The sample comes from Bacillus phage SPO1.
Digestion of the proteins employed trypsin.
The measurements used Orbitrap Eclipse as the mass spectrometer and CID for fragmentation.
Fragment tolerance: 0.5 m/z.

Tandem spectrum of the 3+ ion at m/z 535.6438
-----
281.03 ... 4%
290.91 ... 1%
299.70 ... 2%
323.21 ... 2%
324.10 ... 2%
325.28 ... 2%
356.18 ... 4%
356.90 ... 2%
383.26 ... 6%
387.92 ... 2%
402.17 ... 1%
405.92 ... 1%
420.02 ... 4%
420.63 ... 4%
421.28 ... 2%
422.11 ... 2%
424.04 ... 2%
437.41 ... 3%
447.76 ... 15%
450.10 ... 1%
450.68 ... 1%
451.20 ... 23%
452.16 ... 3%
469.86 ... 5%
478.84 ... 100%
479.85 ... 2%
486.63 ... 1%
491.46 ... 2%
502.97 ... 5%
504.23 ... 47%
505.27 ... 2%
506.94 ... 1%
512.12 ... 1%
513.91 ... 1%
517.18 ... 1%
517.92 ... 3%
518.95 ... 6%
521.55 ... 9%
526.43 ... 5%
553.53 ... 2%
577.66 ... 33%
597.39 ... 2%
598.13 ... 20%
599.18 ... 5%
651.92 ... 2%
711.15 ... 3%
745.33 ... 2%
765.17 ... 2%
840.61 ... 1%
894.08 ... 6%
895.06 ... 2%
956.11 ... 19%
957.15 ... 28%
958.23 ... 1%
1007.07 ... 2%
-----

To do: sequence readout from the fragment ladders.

The precursor ion at m/z 535.6438 carries charge 3+, so its neutral mass is 1603.910 Da.

y series, read from the C-terminus, beginning at water plus a proton (19.018):
y1 451.20: +432.18 = K(+304.21)
y2 598.13: +146.93 = F
y3 711.15: +113.02 = L/I
MH+ minus the last y ion: 893.77 = a gap that this step does not resolve

The b series is read from the N-terminus and starts from a proton (1.007):
b? 651.92: +650.91 = a gap that this step does not resolve
b? 765.17: +113.25 = L/I
b? 894.08: +128.91 = E
The last b ion falls 692.83 short of MH+ minus water, which corresponds to a gap that this step does not resolve

From these steps alone: [gap 650.91]LELFK(tmtpro). L stands for leucine or isoleucine, which have the same mass.

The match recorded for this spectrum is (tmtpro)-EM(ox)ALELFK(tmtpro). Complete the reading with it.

(tmtpro)-EM(ox)A accounts for the 650.91 gap (calc. 651.322).
Total: 1603.914 Da calculated, 1603.910 Da from the precursor.

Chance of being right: 0.98
Assigned peaks: y3++ 356.18; y4++ 420.63; b5++ 447.76; y1 451.20; y1 13C 452.16; b6++ 504.23; b7++ 577.66; y2 598.13; y2 13C 599.18; b3 651.92; y3 711.15; b4 765.17; b5 894.08; b5 13C 895.06